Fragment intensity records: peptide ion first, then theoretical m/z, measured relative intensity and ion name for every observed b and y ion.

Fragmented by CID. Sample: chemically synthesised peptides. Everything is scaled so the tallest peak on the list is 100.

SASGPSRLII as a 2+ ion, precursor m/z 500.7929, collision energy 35
159.0764	2	b2
245.1860	5	y2
246.1084	2	b3
301.2052	1	y5^2+
303.1299	2	b4
322.1616	1	b7^2+
349.7316	3	y6^2+
358.2700	1	y3
378.7036	13	b8^2+
400.1827	1	b5
421.7584	46	y8^2+
435.2456	100	b9^2+
457.2769	1	y9^2+
487.2147	1	b6
514.3712	1	y4
601.4032	1	y5
643.3158	4	b7
698.4559	10	y6
755.4774	7	y7
756.3999	21	b8
842.5094	7	y8
869.4839	23	b9
913.5466	1	y9

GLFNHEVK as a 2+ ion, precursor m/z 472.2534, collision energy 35
147.1128	10	y1
171.1128	11	b2
246.1812	62	y2
256.6450	1	y4^2+
285.1452	1	b5^2+
313.6665	2	y5^2+
318.1812	5	b3
349.6665	1	b6^2+
375.2238	9	y3
387.2007	95	y6^2+
399.2007	1	b7^2+
432.2242	2	b4
443.7427	13	y7^2+
512.2827	20	y4
569.2831	12	b5
626.3256	45	y5
698.3256	100	b6
773.3940	86	y6
797.3940	50	b7

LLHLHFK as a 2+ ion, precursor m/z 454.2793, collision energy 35
147.1128	2	y1
227.1754	6	b2
294.1812	10	y2
307.6923	1	b5^2+
341.1952	100	y5^2+
364.2343	15	b3
381.2265	2	b6^2+
397.7372	19	y6^2+
431.2401	8	y3
477.3184	4	b4
544.3242	19	y4
614.3773	11	b5
681.3831	39	y5
761.4457	9	b6
794.4672	2	y6

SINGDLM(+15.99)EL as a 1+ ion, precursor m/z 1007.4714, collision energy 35
372.1878	7	b4
408.1799	16	y3
487.2147	6	b5
521.2640	19	y4
600.2988	17	b6
636.2909	3	y5
693.3124	14	y6
747.3342	33	b7
807.3553	100	y7
876.3768	87	b8
920.4393	1	y8

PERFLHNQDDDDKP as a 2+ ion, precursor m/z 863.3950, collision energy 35
244.1656	1	y2
359.1925	4	y3
383.2037	1	b3
474.2195	3	y4
511.7620	1	b8^2+
542.2205	1	y9^2+
589.2464	6	y5
626.7889	8	b10^2+
643.3562	5	b5
684.3024	14	b11^2+
704.2733	2	y6
741.8159	48	b12^2+
780.4152	9	b6
805.8633	100	b13^2+
814.8686	21	y13^2+
832.3319	9	y7
894.4581	2	b7
946.3748	2	y8
1022.5167	4	b8
1083.4337	2	y9
1137.5436	13	b9
1196.5178	1	y10
1252.5706	10	b10
1343.5862	1	y11
1367.5974	8	b11
1482.6244	12	b12

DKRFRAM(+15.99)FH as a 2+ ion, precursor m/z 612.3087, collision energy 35
244.1292	2	b2
274.1530	1	b4^2+
303.1452	1	y2
339.1630	1	y5^2+
352.2036	1	b5^2+
400.2303	1	b3
450.1806	1	y3
461.2398	13	b7^2+
490.7478	5	y7^2+
521.2177	4	y4
547.2987	6	b4
554.7953	100	y8^2+
677.3188	2	y5
703.3998	1	b5
774.4370	1	b6
824.3872	2	y6
921.4724	8	b7
980.4883	2	y7
1068.5408	9	b8

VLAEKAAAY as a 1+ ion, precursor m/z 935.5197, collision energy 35
284.1969	1	b3
324.1554	1	y3
395.1925	1	y4
413.2395	6	b4
523.2875	5	y5
541.3344	8	b5
612.3715	26	b6
652.3301	4	y6
683.4086	42	b7
723.3672	5	y7
754.4457	100	b8
836.4512	1	y8

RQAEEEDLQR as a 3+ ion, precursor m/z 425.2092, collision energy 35
143.0871	1	b2^2+
152.0924	1	y2^2+
175.1190	23	y1
178.6057	1	b3^2+
208.6344	9	y3^2+
243.1270	21	b4^2+
266.1479	25	y4^2+
285.1670	14	b2
303.1775	68	y2
307.6483	34	b5^2+
356.2041	33	b3
372.1696	93	b6^2+
416.2616	42	y3
429.6830	1	b7^2+
459.7118	4	y7^2+
485.2467	64	b4
486.2251	100	b8^2+
495.2303	4	y8^2+
531.2885	99	y4
550.2543	31	b9^2+
559.2596	1	y9^2+
614.2892	45	b5
660.3311	31	y5
743.3318	14	b6
789.3737	10	y6
858.3588	11	b7
918.4163	1	y7
971.4429	1	b8

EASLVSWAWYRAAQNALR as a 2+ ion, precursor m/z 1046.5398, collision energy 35
359.2401	2	y3
401.2031	2	b4
473.2831	4	y4
500.2715	1	b5
587.3035	1	b6
601.3416	5	y5
624.8334	2	y10^2+
660.3520	5	y11^2+
672.3787	10	y6
675.3355	1	b11^2+
743.4158	25	y7
746.3726	2	b13^2+
753.3917	7	y12^2+
773.3828	2	b7
796.9077	7	y13^2+
810.4019	1	b14^2+
844.4199	3	b8
846.4419	6	y14^2+
867.4233	1	b15^2+
899.5170	6	y8
902.9419	8	b16^2+
902.9839	8	y15^2+
946.4999	10	y16^2+
959.4839	1	b17^2+
982.0185	100	y17^2+
1030.4993	5	b9
1062.5803	3	y9
1193.5626	2	b10
1248.6597	4	y10
1319.6968	5	y11
1349.6637	13	b11
1420.7008	8	b12
1491.7379	8	b13
1505.7760	2	y12
1592.8081	3	y13
1619.7965	7	b14
1691.8765	1	y14
1733.8395	5	b15
1804.8766	7	b16
1804.9606	7	y15
1891.9926	1	y16
1917.9606	31	b17
1963.0297	1	y17

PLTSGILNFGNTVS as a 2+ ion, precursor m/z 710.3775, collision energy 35
205.1183	1	y2
211.1441	1	b2
306.1660	1	y3
312.1918	6	b3
399.2238	1	b4
420.2089	2	y4
456.2453	2	b5
477.2303	13	y5
569.3293	54	b6
624.2988	61	y6
682.4134	100	b7
738.3417	33	y7
796.4564	53	b8
851.4258	49	y8
943.5247	32	b9
964.5098	2	y9
1000.5462	4	b10
1021.5313	2	y10
1108.5634	8	y11
1114.5891	9	b11
1209.6110	1	y12
1215.6368	28	b12
1314.7052	1	b13

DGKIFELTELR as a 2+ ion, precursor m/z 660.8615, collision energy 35
281.1552	2	b5^2+
288.2030	16	y2
301.1506	6	b3
316.1923	1	y5^2+
402.2185	1	b7^2+
414.2347	30	b4
417.2456	8	y3
454.2478	1	y7^2+
517.2637	4	b9^2+
518.2933	16	y4
561.3031	11	b5
573.8057	7	b10^2+
574.8373	12	y9^2+
603.3481	36	y10^2+
631.3774	33	y5
690.3457	8	b6
760.4199	29	y6
803.4298	7	b7
904.4775	5	b8
907.4883	100	y7
1020.5724	39	y8
1033.5200	9	b9
1146.6041	3	b10
1148.6674	1	y9
1205.6888	1	y10

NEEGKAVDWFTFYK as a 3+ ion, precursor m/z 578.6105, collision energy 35
229.1259	1	y3^2+
244.0928	11	b2
279.6295	1	b5^2+
279.6497	1	y4^2+
310.1761	2	y2
315.1481	1	b6^2+
353.1840	3	y5^2+
364.6823	2	b7^2+
373.1354	4	b3
422.1958	4	b8^2+
430.1569	1	b4
446.2236	8	y6^2+
457.2445	5	y3
503.7371	5	y7^2+
515.2354	7	b9^2+
553.2713	5	y8^2+
558.2518	21	b5
558.2922	21	y4
588.7697	2	b10^2+
588.7899	2	y9^2+
629.2889	3	b6
639.2935	1	b11^2+
652.8373	2	y10^2+
681.3481	27	y11^2+
705.3607	19	y5
728.3574	5	b7
745.8694	100	y12^2+
794.3594	2	b13^2+
810.3907	6	y13^2+
843.3843	5	b8
891.4399	9	y6
1006.4669	7	y7
1029.4636	2	b9
1105.5353	1	y8
1176.5320	1	b10
1176.5724	1	y9
1277.5797	1	b11
1304.6674	1	y10